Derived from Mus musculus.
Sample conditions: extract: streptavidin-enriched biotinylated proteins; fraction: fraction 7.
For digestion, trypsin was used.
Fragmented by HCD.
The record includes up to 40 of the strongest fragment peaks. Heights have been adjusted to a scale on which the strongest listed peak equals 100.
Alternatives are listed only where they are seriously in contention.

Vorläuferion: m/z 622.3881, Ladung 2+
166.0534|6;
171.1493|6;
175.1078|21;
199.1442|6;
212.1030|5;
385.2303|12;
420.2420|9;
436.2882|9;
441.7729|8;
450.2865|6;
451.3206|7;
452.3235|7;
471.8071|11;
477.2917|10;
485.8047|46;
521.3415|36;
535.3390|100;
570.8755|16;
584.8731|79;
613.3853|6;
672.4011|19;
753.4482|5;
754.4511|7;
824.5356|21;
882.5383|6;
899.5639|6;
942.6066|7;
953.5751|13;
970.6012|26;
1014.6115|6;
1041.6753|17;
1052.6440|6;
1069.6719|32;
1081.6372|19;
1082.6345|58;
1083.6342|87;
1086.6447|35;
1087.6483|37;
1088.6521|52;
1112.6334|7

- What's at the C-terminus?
  It is glycine (G).

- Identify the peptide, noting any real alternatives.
  [+304.2071]-DRLPLAVVG
Match probability: 98%

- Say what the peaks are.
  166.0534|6 [?];
171.1493|6 [int. VV-CO];
175.1078|21 [y2];
199.1442|6 [int. VV];
212.1030|5 [?];
385.2303|12 [b4-NH3^2];
420.2420|9 [b1];
436.2882|9 [?];
441.7729|8 [b5-NH3^2];
450.2865|6 [b5^2];
451.3206|7 [?];
452.3235|7 [?];
471.8071|11 [?];
477.2917|10 [b6-NH3^2];
485.8047|46 [b6^2];
521.3415|36 [?];
535.3390|100 [b7^2];
570.8755|16 [?];
584.8731|79 [b8^2];
613.3853|6 [prec-H2O^2];
672.4011|19 [b3-NH3];
753.4482|5 [?];
754.4511|7 [?];
824.5356|21 [y8];
882.5383|6 [b5-NH3];
899.5639|6 [b5];
942.6066|7 [a6];
953.5751|13 [b6-NH3];
970.6012|26 [b6];
1014.6115|6 [?];
1041.6753|17 [a7];
1052.6440|6 [b7-NH3];
1069.6719|32 [b7];
1081.6372|19 [?];
1082.6345|58 [?];
1083.6342|87 [?];
1086.6447|35 [?];
1087.6483|37 [?];
1088.6521|52 [?];
1112.6334|7 [?]